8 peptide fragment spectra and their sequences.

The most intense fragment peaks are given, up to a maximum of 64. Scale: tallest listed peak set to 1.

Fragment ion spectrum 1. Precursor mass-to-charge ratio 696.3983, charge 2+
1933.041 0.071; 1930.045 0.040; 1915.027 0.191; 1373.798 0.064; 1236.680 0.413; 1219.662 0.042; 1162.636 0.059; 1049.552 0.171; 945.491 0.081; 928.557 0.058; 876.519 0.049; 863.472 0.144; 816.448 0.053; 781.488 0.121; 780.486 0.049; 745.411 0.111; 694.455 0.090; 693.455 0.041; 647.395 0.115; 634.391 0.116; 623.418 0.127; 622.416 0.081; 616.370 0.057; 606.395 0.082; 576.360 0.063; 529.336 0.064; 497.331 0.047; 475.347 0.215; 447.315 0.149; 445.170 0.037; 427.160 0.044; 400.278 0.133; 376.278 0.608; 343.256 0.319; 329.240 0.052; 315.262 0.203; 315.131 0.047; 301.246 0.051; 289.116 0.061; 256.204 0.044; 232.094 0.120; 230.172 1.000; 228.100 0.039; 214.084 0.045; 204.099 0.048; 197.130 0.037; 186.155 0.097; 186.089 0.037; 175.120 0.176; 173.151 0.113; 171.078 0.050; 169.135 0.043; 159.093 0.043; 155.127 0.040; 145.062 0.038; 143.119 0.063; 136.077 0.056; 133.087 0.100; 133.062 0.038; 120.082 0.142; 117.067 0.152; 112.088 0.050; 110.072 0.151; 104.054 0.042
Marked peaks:
376.278 → y1 +K[TMT6plex]
447.315 → y2 +A
576.360 → y3 +E
647.395 → y4 +A
863.472 → y6 +SE
1049.552 → y7 +W
343.256 → b1 +[TMT6plex]-L
529.336 → b2 +W
616.370 → b3 +S
745.411 → b4 +E
816.448 → b5 +A
945.491 → b6 +E
315.262 → a1
159.093 → W immonium
230.172 → cleaved tag
Shortlist: {"[TMT6plex]-LWSEAEAK[TMT6plex]": "high, 99%"}
Calculated monoisotopic mass: 1390.7862 Da; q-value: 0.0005; Precursor neutral mass: 1390.782 Da; Stretches of unproven order: none

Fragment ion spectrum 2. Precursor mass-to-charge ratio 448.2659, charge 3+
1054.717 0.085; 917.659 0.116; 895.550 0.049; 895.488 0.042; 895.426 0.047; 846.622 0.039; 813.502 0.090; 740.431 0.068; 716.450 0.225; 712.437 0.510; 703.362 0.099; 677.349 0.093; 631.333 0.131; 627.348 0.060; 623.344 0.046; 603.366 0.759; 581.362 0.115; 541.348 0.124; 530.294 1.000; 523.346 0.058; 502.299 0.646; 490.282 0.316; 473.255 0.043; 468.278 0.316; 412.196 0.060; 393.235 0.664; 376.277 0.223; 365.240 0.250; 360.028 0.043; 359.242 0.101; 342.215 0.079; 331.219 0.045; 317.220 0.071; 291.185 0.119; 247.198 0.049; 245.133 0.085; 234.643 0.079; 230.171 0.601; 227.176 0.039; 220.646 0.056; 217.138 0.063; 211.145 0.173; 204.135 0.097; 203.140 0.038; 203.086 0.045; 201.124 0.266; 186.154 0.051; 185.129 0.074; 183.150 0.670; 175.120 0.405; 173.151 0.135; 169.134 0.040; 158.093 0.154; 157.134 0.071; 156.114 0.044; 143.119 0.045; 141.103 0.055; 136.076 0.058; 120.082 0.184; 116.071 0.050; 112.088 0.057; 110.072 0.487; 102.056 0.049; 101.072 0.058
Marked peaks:
175.120 → y1 +R
359.242 → y3 +AL
490.282 → y4 +M
603.366 → y5 +I
716.450 → y6 +I
813.502 → y7 +P
393.235 → b1 +[TMT6plex]-Y
530.294 → b2 +H
627.348 → b3 +P
740.431 → b4 +I
158.093 → y1-NH3
342.215 → y3-NH3
473.255 → y4-NH3
365.240 → a1
502.299 → a2
712.437 → a4
157.134 → int. AL-CO
183.150 → int. PI-CO
185.129 → int. AL
203.086 → int. MA
211.145 → int. PI
217.138 → int. IM-CO
227.176 → int. II
245.133 → int. IM
110.072 → H immonium
112.088 → R-NH3 immonium
136.076 → Y immonium
230.171 → cleaved tag
Shortlist: {"[TMT6plex]-YHPIIMALR": "high, 99%"}
Calculated monoisotopic mass: 1341.7794 Da; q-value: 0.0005; Precursor neutral mass: 1341.776 Da; Stretches of unproven order: A7-L8

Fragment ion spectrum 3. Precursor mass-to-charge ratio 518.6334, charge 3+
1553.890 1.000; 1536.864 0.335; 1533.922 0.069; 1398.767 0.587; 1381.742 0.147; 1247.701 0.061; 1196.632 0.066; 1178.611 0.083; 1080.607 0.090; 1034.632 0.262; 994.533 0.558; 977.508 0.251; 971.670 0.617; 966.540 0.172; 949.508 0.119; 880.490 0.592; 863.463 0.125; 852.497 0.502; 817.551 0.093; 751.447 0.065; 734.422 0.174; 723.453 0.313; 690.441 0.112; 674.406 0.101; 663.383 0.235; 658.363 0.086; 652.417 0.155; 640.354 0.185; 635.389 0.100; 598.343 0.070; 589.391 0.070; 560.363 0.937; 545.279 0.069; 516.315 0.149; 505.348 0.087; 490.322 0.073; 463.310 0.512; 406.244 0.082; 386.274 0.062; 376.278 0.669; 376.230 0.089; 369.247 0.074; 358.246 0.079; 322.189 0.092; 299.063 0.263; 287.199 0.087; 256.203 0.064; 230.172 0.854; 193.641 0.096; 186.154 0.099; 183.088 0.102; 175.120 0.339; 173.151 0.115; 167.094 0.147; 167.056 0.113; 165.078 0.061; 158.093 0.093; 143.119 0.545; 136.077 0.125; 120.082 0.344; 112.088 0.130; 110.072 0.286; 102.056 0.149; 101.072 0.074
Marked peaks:
376.278 → y1 +K[TMT6plex]
463.310 → y2 +S
560.363 → y3 +P
674.406 → y4 +N
386.274 → b1 +[TMT6plex]-R
193.641 → b1++
751.447 → b4 +FFA
376.230 → b4++
880.490 → b5 +E
994.533 → b6 +N
1178.611 → b8 +PS
516.315 → b2-NH3
663.383 → b3-NH3
734.422 → b4-NH3
863.463 → b5-NH3
977.508 → b6-NH3
505.348 → a2
652.417 → a3
723.453 → a4
852.497 → a5
966.540 → a6
1553.890 → precursor
102.056 → E immonium
112.088 → R-NH3 immonium
120.082 → F immonium
230.172 → cleaved tag
Shortlist: {"[TMT6plex]-RFFAENPSK[TMT6plex]": "high, 99%"}
Calculated monoisotopic mass: 1552.8768 Da; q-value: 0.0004; Precursor neutral mass: 1552.878 Da; Stretches of unproven order: F2-A4

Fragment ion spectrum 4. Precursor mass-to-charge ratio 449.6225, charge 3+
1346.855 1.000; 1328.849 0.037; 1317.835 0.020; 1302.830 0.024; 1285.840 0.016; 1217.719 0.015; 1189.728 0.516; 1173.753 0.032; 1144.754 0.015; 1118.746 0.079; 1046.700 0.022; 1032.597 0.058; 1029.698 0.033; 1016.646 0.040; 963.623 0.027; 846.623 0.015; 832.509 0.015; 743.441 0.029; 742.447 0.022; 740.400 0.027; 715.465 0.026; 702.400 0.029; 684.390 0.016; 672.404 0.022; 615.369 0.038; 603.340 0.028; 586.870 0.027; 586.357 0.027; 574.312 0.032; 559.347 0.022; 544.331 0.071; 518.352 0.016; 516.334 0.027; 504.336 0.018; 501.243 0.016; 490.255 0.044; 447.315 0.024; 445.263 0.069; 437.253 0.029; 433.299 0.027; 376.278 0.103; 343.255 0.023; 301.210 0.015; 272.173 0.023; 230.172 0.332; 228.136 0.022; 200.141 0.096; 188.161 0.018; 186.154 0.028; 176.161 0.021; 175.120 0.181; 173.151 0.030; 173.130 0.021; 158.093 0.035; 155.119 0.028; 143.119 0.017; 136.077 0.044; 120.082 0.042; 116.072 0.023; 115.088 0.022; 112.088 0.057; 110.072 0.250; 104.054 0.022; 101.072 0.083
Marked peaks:
175.120 → y1 +R
1016.646 → y8
445.263 → b3 +[TMT6plex]-TGG
544.331 → b4 +V
615.369 → b5 +A
702.400 → b6 +S
586.870 → b8++ +LK[TMT6plex]
158.093 → y1-NH3
715.465 → y4-NH3
684.390 → b6-H2O
516.334 → a4
1346.855 → precursor
112.088 → R-NH3 immonium
230.172 → cleaved tag
Shortlist: {"[TMT6plex]-TGGVASLK[TMT6plex]R": "fairly high, 90%"}
Calculated monoisotopic mass: 1345.8447 Da; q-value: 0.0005; Precursor neutral mass: 1345.846 Da; Stretches of unproven order: L7-K8

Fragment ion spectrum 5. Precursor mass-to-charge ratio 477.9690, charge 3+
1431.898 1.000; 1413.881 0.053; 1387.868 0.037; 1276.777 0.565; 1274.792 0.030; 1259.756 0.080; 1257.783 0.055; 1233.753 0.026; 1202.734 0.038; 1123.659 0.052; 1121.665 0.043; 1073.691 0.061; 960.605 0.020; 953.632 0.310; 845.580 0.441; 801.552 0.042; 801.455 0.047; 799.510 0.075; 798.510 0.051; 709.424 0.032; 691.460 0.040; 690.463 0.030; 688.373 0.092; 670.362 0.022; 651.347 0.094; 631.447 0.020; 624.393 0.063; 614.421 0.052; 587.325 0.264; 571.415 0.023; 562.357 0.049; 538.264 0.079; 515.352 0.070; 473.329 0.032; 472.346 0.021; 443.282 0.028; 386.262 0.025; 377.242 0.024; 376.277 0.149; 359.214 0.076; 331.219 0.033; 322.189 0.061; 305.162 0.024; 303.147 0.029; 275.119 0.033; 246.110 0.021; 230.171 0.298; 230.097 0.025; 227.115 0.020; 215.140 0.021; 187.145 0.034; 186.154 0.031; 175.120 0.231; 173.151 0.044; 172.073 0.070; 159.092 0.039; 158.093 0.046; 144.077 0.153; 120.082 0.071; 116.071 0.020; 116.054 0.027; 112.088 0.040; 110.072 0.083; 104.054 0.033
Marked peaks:
175.120 → y1 +R
631.447 → y3 +VK[TMT6plex]
845.580 → y5 +TL
960.605 → y6 +D
1073.691 → y7 +L
359.214 → b1 +[TMT6plex]-E
587.325 → b3 +LD
688.373 → b4 +T
801.455 → b5 +L
1257.783 → b7 +VK[TMT6plex]
158.093 → y1-NH3
515.352 → y2-NH3
614.421 → y3-NH3
670.362 → b4-H2O
331.219 → a1
1431.898 → precursor
112.088 → R-NH3 immonium
230.171 → cleaved tag
Shortlist: {"[TMT6plex]-ELDTLVK[TMT6plex]R": "high, 99%"}
Calculated monoisotopic mass: 1430.8863 Da; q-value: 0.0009; Precursor neutral mass: 1430.885 Da; Stretches of unproven order: V6-K7

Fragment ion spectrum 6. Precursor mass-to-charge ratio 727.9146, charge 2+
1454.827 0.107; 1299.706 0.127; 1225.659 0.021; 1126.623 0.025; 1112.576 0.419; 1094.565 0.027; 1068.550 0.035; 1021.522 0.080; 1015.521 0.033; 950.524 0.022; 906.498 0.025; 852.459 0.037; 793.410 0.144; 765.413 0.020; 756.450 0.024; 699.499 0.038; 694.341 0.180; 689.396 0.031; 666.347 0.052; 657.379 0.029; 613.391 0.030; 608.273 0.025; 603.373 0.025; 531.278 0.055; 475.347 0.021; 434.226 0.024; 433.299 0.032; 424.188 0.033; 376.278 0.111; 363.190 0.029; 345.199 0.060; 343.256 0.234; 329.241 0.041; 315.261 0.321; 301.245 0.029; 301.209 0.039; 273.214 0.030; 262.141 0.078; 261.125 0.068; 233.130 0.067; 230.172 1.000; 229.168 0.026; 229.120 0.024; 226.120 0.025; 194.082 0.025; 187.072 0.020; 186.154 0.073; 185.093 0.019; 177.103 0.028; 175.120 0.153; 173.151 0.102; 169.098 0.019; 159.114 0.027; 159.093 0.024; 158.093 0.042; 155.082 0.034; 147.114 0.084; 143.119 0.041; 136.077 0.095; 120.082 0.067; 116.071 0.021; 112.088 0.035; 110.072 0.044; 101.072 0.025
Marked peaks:
175.120 → y1 +R
689.396 → y7
345.199 → y7++
852.459 → y8 +Y
1015.521 → y9 +Y
1112.576 → y10 +P
343.256 → b1 +[TMT6plex]-I
603.373 → b3 +PY
158.093 → y1-NH3
1094.565 → y10-H2O
950.524 → b6-H2O
315.261 → a1
1454.827 → precursor
424.188 → int. PYY
112.088 → R-NH3 immonium
136.077 → Y immonium
230.172 → cleaved tag
Shortlist: {"[TMT6plex]-IPYYTTIAGAR": "high, 99%"}
Calculated monoisotopic mass: 1453.8132 Da; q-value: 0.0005; Precursor neutral mass: 1453.815 Da; Stretches of unproven order: T5-A10

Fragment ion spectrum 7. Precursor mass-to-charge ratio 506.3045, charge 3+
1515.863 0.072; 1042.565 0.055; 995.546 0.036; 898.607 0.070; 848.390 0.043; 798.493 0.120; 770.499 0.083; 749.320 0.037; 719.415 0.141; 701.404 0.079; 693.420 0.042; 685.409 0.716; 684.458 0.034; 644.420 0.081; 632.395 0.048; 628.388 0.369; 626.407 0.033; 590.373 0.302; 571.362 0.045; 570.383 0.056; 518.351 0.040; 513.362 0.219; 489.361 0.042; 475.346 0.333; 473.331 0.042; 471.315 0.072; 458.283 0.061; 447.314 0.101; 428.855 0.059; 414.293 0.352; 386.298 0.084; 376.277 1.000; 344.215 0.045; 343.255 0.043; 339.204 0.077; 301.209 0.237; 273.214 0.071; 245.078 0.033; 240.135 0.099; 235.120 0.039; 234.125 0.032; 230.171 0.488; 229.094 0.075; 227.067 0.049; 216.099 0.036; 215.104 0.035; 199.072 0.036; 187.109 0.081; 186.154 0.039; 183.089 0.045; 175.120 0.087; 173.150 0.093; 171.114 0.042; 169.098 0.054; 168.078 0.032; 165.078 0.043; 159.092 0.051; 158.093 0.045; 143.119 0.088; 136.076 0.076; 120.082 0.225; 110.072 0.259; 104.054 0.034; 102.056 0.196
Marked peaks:
376.277 → y1 +K[TMT6plex]
475.346 → y2 +V
590.373 → y3 +D
719.415 → y4 +E
301.209 → b1 +[TMT6plex]-A
414.293 → b2 +I
513.362 → b3 +V
628.388 → b4 +D
685.409 → b5 +G
798.493 → b6 +L
1042.565 → b8 +ED
701.404 → y4-H2O
273.214 → a1
386.298 → a2
770.499 → a6
143.119 → int. GL-CO
171.114 → int. GL
187.109 → int. VD-CO
215.104 → int. VD
227.067 → int. ED-H2O
245.078 → int. ED
102.056 → E immonium
230.171 → cleaved tag
Shortlist: {"[TMT6plex]-AIVDGLEDVK[TMT6plex]": "high, 99%"}
Calculated monoisotopic mass: 1515.8914 Da; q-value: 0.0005; Precursor neutral mass: 1515.892 Da; Stretches of unproven order: none

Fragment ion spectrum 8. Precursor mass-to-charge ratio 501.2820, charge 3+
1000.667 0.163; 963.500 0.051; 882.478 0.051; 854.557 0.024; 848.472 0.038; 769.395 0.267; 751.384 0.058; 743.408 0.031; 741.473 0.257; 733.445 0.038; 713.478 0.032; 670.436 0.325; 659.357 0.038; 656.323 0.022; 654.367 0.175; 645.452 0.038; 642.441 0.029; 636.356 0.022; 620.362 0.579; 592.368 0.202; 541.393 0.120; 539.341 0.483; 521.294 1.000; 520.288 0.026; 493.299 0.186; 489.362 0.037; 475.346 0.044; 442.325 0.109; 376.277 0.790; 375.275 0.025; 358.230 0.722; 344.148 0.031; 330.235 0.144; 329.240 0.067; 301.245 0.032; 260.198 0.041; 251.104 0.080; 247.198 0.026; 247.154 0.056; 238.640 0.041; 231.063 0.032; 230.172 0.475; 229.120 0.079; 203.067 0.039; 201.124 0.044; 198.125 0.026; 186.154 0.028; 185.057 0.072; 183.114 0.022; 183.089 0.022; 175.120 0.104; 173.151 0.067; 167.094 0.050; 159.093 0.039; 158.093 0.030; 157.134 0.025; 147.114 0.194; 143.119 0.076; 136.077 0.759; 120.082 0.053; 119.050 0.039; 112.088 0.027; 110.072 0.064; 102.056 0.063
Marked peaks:
376.277 → y1 +K[TMT6plex]
539.341 → y2 +Y
654.367 → y3 +D
769.395 → y4 +D
882.478 → y5 +I
358.230 → b1 +[TMT6plex]-Q
521.294 → b2 +Y
620.362 → b3 +V
733.445 → b4 +I
848.472 → b5 +D
963.500 → b6 +D
636.356 → y3-H2O
751.384 → y4-H2O
330.235 → a1
493.299 → a2
592.368 → a3
201.124 → int. ID-CO
203.067 → int. DD-CO
229.120 → int. ID
231.063 → int. DD
344.148 → int. IDD
136.077 → Y immonium
230.172 → cleaved tag
Shortlist: {"[TMT6plex]-QYVIDDYK[TMT6plex]": "high, 99%"}
Calculated monoisotopic mass: 1500.8230 Da; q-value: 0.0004; Precursor neutral mass: 1500.824 Da; Stretches of unproven order: none

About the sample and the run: The sample derives from Cupriavidus necator H16. Enzymatic digestion was performed using trypsin. Which instrument? Q Exactive. Fragments with a clear isotope pattern were recalculated as singly charged ions.